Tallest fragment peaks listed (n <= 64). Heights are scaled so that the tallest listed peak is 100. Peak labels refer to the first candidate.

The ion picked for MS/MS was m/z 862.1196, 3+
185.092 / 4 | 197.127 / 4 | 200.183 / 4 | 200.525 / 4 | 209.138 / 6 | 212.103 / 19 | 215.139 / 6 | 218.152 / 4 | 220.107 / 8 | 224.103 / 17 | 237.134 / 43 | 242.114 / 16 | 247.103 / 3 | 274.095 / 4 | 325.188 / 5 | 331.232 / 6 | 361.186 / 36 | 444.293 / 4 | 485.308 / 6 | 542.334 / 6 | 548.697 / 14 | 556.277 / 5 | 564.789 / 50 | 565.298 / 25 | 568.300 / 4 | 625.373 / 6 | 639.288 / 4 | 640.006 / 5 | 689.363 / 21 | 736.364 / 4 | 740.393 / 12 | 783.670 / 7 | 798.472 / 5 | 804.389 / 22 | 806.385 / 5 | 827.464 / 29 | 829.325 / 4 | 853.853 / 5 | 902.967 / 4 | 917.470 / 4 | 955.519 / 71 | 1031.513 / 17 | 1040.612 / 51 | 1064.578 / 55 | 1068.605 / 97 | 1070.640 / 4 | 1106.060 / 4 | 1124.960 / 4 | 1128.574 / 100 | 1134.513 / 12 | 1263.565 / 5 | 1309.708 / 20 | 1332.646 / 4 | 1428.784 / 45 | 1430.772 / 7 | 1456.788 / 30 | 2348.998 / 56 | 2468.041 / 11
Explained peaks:
  485.308 y4
  542.334 y5
  689.363 y6
  804.389 y7
  917.470 y8
  1031.513 y9
  1128.574 y10
  564.789 y10 2+
  1332.646 y12
  215.139 b2
  827.464 b7
  955.519 b8
  1068.605 b9
  1309.708 b12
  1456.788 b13
  740.393 y7-CH4SO
  1064.578 y10-CH4SO
  556.277 y10-NH3 2+
  197.127 b2-H2O
  1040.612 a9
  1428.784 a13
  185.092 int(PS)
  212.103 int(PN)
  224.103 int(PSG-H2O)
  242.114 int(PSG)
  325.188 int(PNI)
Best hit: LTVLREDQLPSGFPNIDM[Oxidation]GPQLK
ID confidence: 0.99
Molecular formula: C114H186N30O36S | Precursor mass error: +0.1 ppm | Explained intensity: 69% | Protein: Receptor-type tyrosine-protein phosphatase S (PTPRS, Q13332) | Protein positions: 122-144 | Observed mass: 2583.337 Da | Stretches of unproven order: L1-T2, V3-D7, P10-S11, P20-K23

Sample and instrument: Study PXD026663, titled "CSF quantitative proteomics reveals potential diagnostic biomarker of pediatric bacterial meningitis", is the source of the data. Species sampled: Homo sapiens. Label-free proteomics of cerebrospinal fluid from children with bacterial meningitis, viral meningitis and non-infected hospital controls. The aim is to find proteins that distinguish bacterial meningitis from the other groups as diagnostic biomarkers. Sample conditions: material: cerebrospinal fluid. Proteins were cut into peptides with trypsin. Measured on Q Exactive. Processing: isotope clusters collapsed and converted to charge 1; other peaks left as measured.